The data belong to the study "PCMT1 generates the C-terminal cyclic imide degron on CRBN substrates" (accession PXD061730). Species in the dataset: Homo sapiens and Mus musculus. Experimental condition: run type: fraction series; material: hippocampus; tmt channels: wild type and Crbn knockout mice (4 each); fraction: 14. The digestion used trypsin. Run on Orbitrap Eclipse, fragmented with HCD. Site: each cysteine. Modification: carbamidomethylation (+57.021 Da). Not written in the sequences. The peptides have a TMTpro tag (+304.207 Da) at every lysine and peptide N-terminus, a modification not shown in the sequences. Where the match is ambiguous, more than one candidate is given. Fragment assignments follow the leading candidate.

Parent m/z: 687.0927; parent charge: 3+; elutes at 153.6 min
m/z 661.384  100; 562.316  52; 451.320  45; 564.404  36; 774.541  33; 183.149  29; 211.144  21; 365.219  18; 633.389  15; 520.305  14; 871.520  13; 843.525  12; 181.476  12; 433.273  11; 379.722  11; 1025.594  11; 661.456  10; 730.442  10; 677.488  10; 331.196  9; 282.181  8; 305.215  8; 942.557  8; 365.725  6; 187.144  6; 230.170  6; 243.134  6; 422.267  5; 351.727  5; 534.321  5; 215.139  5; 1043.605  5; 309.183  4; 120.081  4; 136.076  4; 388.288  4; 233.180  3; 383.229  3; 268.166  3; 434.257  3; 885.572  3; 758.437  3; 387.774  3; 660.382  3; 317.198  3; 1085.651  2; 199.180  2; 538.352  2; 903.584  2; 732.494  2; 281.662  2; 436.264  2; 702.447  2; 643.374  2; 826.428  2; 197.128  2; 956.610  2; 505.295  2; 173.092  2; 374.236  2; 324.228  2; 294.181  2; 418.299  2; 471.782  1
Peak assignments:
451.320 → y1
564.404 → y2
677.488 → y3
774.541 → y4
387.774 → y4++
903.584 → y5
433.273 → b1
562.316 → b2
661.384 → b3
758.437 → b4
871.520 → b5
942.557 → b6
1043.605 → b7
885.572 → y5-H2O
643.374 → b3-H2O
1025.594 → b7-H2O
534.321 → a2
633.389 → a3
730.442 → a4
843.525 → a5
173.092 → internal AT
183.149 → internal PL-CO
187.144 → internal TL-CO
197.128 → internal VP
211.144 → internal PL
215.139 → internal TL
243.134 → internal LE
282.181 → internal PLA
324.228 → internal PLL
383.229 → internal PLAT
305.215 → whole tag
First choice: QEVPLATLEPLLK
Confidence: 99%
Elemental formula: C83[13C]14H165N17[15N]4O26; Theoretical neutral mass: 2058.2586 Da; Precursor error: -1.1 ppm; Matched intensity: 75%; Bonds covered: 12 of 12; From protein: Neuroserpin (Serpini1, O35684); Residues: 260-272; Observed mass: 2058.256 Da; Residues whose order the peaks leave open: none